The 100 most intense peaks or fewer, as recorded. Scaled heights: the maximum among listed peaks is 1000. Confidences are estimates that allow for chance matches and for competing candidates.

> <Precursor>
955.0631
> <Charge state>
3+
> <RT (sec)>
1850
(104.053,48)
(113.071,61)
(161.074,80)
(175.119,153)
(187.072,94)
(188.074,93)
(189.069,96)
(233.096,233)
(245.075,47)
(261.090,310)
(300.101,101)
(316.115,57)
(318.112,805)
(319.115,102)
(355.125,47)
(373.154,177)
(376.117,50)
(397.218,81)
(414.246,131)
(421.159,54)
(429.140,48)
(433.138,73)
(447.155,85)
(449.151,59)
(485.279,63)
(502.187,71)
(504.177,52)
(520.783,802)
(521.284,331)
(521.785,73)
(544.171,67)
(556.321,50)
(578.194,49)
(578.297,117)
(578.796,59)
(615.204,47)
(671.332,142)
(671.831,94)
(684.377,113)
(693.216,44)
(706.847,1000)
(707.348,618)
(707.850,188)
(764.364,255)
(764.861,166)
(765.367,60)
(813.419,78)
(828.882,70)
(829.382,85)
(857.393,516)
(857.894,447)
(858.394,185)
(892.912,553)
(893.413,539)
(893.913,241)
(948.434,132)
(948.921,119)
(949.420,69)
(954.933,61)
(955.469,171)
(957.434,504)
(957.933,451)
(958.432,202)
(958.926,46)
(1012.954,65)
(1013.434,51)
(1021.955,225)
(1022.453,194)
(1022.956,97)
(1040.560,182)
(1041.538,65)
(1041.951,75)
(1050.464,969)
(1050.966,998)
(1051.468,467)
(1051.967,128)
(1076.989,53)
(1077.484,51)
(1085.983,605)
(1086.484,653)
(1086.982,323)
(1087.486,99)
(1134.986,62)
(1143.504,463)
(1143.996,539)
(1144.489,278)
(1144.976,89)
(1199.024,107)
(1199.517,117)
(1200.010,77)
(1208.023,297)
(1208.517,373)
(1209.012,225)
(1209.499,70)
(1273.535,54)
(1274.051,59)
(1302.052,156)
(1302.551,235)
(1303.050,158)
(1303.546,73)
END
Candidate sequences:
1. MEGMEDAGEEAGEDAGEDAREGAAAPAAR 99%
Elemental formula: C111H175N35O50S2
Mass error: +0.2 ppm
Backbone bonds with an ion: 22 of 28
Order taken from the database: M1-E2, G16-E17, A19-R20, G22-A23, P26-A28
Marked peaks: 104.053 is Imm-M; 161.074 is GM-CO internal; 175.119 is y(1); 187.072 is EG internal; 189.069 is GM internal; 233.096 is a(2); 245.075 is ED internal; 261.090 is b(2); 300.101 is b(3)-H2O; 316.115 is EDA internal; 318.112 is b(3); 319.115 is b(3) isotope; 376.117 is MED internal; 397.218 is y(4)-NH3; 414.246 is y(4); 421.159 is a(4); 433.138 is GMED internal; 447.155 is EGME internal; 449.151 is b(4); 485.279 is y(5); 520.783 is y(11)++; 521.284 is y(11)++ isotope; 521.785 is y(11)++ 2nd isotope; 556.321 is y(6); 578.194 is b(5); 578.297 is y(12)++; 578.796 is y(12)++ isotope; 671.332 is y(14)++; 671.831 is y(14)++ isotope; 684.377 is y(8); 693.216 is b(6); 706.847 is y(15)++; 707.348 is y(15)++ isotope; 707.850 is y(15)++ 2nd isotope; 764.364 is y(16)++; 764.861 is y(16)++ isotope; 765.367 is y(16)++ 2nd isotope; 813.419 is y(9); 828.882 is y(17)++; 829.382 is y(17)++ isotope; 857.393 is y(18)++; 857.894 is y(18)++ isotope; 858.394 is y(18)++ 2nd isotope; 892.912 is y(19)++; 893.413 is y(19)++ isotope; 893.913 is y(19)++ 2nd isotope; 948.434 is y(20)-H2O++; 948.921 is y(20)-NH3++; 949.420 is y(20)-NH3++ isotope; 957.434 is y(20)++; 957.933 is y(20)++ isotope; 958.432 is y(20)++ 2nd isotope; 958.926 is y(20)++ 3rd isotope; 1012.954 is y(21)-H2O++; 1013.434 is y(21)-NH3++; 1021.955 is y(21)++; 1022.453 is y(21)++ isotope; 1022.956 is y(21)++ 2nd isotope; 1040.560 is y(11); 1041.951 is y(22)-NH3++; 1050.464 is y(22)++; 1050.966 is y(22)++ isotope; 1051.468 is y(22)++ 2nd isotope; 1051.967 is y(22)++ 3rd isotope; 1085.983 is y(23)++; 1086.484 is y(23)++ isotope; 1086.982 is y(23)++ 2nd isotope; 1087.486 is y(23)++ 3rd isotope; 1134.986 is y(24)-NH3++; 1143.504 is y(24)++; 1143.996 is y(24)++ isotope; 1144.489 is y(24)++ 2nd isotope; 1199.024 is y(25)-H2O++; 1199.517 is y(25)-H2O++ isotope; 1200.010 is y(25)-H2O++ 2nd isotope; 1208.023 is y(25)++; 1208.517 is y(25)++ isotope; 1209.012 is y(25)++ 2nd isotope; 1273.535 is y(26)++; 1302.052 is y(27)++; 1302.551 is y(27)++ isotope; 1303.050 is y(27)++ 2nd isotope; 1303.546 is y(27)++ 3rd isotope

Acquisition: Experimental condition: run type: standard. Fragmentation by HCD. Sample: chemically synthesised peptides.